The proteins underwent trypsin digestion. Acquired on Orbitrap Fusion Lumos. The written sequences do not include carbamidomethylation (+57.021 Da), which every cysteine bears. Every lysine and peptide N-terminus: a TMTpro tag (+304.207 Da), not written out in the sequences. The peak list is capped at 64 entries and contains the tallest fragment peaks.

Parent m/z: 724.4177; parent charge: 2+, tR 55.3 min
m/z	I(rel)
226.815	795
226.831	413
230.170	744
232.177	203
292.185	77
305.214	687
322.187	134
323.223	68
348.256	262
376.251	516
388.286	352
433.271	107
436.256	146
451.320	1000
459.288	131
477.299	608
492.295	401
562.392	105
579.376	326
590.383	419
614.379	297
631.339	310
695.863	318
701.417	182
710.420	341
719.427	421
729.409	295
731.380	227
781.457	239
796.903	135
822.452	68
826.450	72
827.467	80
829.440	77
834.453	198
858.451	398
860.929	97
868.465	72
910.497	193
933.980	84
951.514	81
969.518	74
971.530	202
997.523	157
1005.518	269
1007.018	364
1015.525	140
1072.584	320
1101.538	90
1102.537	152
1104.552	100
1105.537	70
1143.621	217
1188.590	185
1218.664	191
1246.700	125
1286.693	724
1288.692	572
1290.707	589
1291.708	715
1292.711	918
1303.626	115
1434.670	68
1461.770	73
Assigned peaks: 451.320: y1 +K, 614.379: y2 +Y, 729.409: y3 +S[Formyl], 858.451: y4 +E, 971.530: y5 +I, 1072.584: y6 +T, 376.251: b1 +A, 477.299: b2 +T, 590.383: b3 +I, 719.427: b4 +E, 834.453: b5 +S[Formyl], 997.523: b6 +Y, 459.288: b2-H2O, 701.417: b4-H2O, 348.256: a1, 562.392: a3, 969.518: a6, 305.214: cleaved tag
Interpretation: ATIES[Formyl]YK
Match confidence: fairly high, 90%
Elemental formula: C53[13C]14H108N10[15N]4O20
Precursor mass error: -0.5 ppm
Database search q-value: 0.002
Organism: Bdellovibrio bacteriovorus
Measured neutral mass: 1446.821 Da